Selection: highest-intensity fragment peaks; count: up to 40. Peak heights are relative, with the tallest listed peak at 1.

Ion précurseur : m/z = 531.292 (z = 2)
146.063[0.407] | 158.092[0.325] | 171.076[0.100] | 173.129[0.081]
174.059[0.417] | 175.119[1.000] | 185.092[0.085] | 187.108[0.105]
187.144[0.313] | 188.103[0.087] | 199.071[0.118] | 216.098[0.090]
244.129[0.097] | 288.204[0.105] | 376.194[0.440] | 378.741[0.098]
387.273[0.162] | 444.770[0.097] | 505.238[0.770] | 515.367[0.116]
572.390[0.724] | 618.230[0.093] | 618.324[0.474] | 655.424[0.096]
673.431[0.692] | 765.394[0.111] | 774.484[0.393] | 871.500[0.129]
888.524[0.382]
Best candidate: (+42.01)-MNTTGKVIR (almost certain, 99%)
Mods: acetylation on the N-terminus
Molecular formula: C44H80N14O14S
Monoisotopic mass: 1060.5699 Da
Intensity explained: 66%
Cleavages seen: 8 of 8
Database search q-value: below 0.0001
Source protein: Alcohol dehydrogenase 6 (LOC111772844, A0A3Q2I1E6)
Residues: 1-9
Species: Equus caballus
Precursor neutral mass: 1060.569 Da
Labelled peaks:
y1	175.12
y2	288.20
y3	387.27
y4	515.37
y5	572.39
y6	673.43
y7	774.48
y8	888.52
y8²⁺	444.77
b1	174.06
y1-NH3	158.09
y6-H2O	655.42
y7-H2O²⁺	378.74
y8-NH3	871.50
a1	146.06
internal NT-CO	188.10
internal NT	216.10
Further peaks fit a co-eluting peptide: VDKENEDFLESNR, 3+, precursor 532.25. Ions: y3 376.19, y4 505.24, y5 618.32, y6 765.39

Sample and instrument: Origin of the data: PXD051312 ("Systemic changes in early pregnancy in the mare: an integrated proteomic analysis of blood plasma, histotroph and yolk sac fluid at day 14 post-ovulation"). Source organism: Equus caballus. Proteins were proteolysed with trypsin. Precursor fragmentation: HCD.